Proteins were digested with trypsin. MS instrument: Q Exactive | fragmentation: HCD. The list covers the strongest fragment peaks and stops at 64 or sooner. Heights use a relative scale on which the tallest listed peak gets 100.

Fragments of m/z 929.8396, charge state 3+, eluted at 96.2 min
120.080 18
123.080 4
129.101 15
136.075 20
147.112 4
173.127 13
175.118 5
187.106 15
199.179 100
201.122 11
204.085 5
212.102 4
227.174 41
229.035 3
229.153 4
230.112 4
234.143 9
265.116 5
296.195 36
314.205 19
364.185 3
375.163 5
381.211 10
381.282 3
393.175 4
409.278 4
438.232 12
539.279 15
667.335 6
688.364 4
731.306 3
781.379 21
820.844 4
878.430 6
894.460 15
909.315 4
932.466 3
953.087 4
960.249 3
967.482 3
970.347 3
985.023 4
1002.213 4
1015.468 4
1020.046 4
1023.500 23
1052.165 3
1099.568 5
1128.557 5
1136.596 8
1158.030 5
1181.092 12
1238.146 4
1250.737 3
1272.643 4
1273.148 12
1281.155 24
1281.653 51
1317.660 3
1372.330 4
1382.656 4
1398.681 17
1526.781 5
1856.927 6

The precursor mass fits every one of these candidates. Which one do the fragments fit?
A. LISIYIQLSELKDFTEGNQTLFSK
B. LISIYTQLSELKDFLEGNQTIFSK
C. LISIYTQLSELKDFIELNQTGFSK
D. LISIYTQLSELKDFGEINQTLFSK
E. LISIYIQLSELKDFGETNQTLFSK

Answer: C

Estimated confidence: 90%
Fragment matches: a2 199.18; y22 2+ isotope 1281.65; b2 227.17; b3-H2O 296.20; y22 2+ 1281.16; y9 1023.50; y7 781.38; Imm-Y 136.08; b3 314.21; Imm-F 120.08; y12 1398.68; y5 539.28; y1-H2O 129.10; y8 894.46; int IS-CO 173.13; y4 438.23; y20 2+ 1181.09; int IS 201.12; y3 381.21; y2 234.14; y10 1136.60; y6 667.34; y19 2+ 1099.57; int YTQ-H2O 375.16; y13 1526.78; int YT 265.12; int TQ 230.11; y22-NH3 2+ 1272.64; int YTQ 393.18; b4-H2O 409.28; y1 147.11; int TQ-H2O 212.10; y3-NH3 364.19